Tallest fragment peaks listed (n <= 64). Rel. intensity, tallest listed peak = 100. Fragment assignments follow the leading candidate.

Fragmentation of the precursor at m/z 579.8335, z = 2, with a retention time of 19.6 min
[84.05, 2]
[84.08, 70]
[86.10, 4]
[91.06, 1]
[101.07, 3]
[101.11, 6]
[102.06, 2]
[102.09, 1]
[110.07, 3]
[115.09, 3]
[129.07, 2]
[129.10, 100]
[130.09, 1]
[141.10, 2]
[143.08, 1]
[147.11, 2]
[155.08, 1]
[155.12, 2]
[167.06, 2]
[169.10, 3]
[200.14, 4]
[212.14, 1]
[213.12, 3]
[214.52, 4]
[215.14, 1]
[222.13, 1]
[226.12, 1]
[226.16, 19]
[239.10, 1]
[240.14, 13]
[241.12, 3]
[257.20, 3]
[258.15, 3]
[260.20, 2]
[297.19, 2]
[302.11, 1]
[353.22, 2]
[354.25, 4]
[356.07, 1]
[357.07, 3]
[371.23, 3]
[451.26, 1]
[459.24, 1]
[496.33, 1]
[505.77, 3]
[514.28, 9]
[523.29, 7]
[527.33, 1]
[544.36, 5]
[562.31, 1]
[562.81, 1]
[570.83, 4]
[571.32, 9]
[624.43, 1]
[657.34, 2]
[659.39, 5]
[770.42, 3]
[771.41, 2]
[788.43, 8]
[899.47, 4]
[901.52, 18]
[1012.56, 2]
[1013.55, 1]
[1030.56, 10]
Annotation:
260.20 y2
544.36 y4
659.39 y5
788.43 y6
901.52 y7
451.26 y7++
1030.56 y8
258.15 b2
371.23 b3
771.41 b6
899.47 b7
514.28 b8++
527.33 y4-NH3
770.42 y6-H2O
1012.56 y8-H2O
240.14 b2-H2O
241.12 b2-NH3
353.22 b3-H2O
505.77 b8-NH3++
101.11 a1
570.83 p-H2O++
571.32 p-NH3++
84.05 imm E-H2O
84.08 imm K-NH3
86.10 imm L/I
101.07 imm Q
102.06 imm E
1013.55 y8-H2O 13C
Top candidate: KEIEDRQKL - 0.99
Precursor error: +10.4 ppm
Explained intensity: 50%
Bond coverage: 8 of 8
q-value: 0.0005
Protein match: Something about silencing protein 10 (UTP3, Q9NQZ2)
Measured neutral mass: 1157.652 Da
Order taken from the database: none

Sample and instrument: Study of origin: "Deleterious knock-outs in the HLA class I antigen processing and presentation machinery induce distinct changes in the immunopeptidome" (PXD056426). Organism: Homo sapiens. Sample details: strain: HAP1; material: cultured cells; extract: HLA class I immunopeptides (W6/32 immunoprecipitation). No protease was used to prepare these peptides. Fragmentation: HCD; instrument: Q Exactive HF.